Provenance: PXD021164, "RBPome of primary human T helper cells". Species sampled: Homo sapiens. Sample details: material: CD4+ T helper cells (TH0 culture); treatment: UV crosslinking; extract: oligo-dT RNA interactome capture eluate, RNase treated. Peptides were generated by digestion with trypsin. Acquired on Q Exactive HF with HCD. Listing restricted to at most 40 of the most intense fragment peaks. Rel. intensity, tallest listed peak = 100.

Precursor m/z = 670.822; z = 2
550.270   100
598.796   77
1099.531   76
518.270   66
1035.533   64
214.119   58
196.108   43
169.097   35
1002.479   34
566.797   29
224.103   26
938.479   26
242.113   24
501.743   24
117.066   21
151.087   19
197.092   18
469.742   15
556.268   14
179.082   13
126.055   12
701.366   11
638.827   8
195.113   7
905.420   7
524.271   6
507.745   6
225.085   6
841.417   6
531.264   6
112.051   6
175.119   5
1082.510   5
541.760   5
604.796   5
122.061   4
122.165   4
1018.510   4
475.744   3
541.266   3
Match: [Carbamidomethyl]-SPPPGM[Oxidation]GLNQNR
Conf.: leaning
Fragment ions:
ion	m/z
y1	175.119
y4	531.264
y6	701.366
y8	905.420
y9	1002.479
y9++	501.743
y10	1099.531
y10++	550.270
y11++	598.796
b2	242.113
y9-CH4SO	938.479
y9-CH4SO++	469.742
y10-CH4SO	1035.533
y10-NH3	1082.510
y10-CH4SO++	518.270
y10-NH3++	541.760
y11-CH4SO++	566.797
b2-H2O	224.103
a1	117.066
a2	214.119
precursor-CH4SO++	638.827
PP internal	195.113